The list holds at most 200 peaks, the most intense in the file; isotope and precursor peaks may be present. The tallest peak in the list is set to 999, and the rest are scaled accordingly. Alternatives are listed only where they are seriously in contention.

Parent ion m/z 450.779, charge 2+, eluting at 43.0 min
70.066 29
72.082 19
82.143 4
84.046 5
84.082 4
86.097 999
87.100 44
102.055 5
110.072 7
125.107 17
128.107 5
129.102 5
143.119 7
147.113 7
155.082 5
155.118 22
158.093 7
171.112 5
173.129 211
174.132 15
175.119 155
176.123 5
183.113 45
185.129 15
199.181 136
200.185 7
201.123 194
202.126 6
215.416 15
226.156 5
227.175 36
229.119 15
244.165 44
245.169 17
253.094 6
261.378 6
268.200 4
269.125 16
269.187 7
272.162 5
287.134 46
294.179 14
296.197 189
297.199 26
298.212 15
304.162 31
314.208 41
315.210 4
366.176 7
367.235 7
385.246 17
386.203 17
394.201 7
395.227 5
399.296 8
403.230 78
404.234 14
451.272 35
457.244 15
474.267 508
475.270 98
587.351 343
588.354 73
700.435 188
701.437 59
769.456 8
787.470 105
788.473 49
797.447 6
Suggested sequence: LSLIAVER (confidence 0.80); or LSLLAVER (confidence 0.20)
These differ only by I and L, which have the same mass.
Observed mass: 899.543 Da
Assigned peaks (best match): 72.082 immonium V | 84.046 immonium E-18 | 86.097 immonium L/I | 87.100 immonium L/I M+1 | 102.055 immonium E | 143.119 internal AV-28 | 158.093 y1-17 | 171.112 internal AV | 173.129 a2 | 174.132 a2 M+1 | 175.119 y1 | 176.123 y1 M+1 | 183.113 b2-18 | 185.129 internal IA | 199.181 internal LI-28 | 200.185 internal LI-28 M+1 | 201.123 b2 | 202.126 b2 M+1 | 227.175 internal LI | 229.119 internal VE | 287.134 y2-17 | 294.179 y5(2+) | 296.197 b3-18 | 297.199 b3-18 M+1 | 298.212 internal LIA | 304.162 y2 | 314.208 b3 | 315.210 b3 M+1 | 385.246 internal SLIA | 386.203 y3-17 | 403.230 y3 | 404.234 y3 M+1 | 457.244 y4-17 | 474.267 y4 | 475.270 y4 M+1 | 587.351 y5 | 588.354 y5 M+1 | 700.435 y6 | 701.437 y6 M+1 | 769.456 y7-18 | 787.470 y7 | 788.473 y7 M+1

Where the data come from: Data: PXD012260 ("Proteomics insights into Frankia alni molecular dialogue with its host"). The analysed material came from Frankia alni ACN14a. The sample: strain: ACN14a. Proteins were digested with trypsin. Measured on Q Exactive.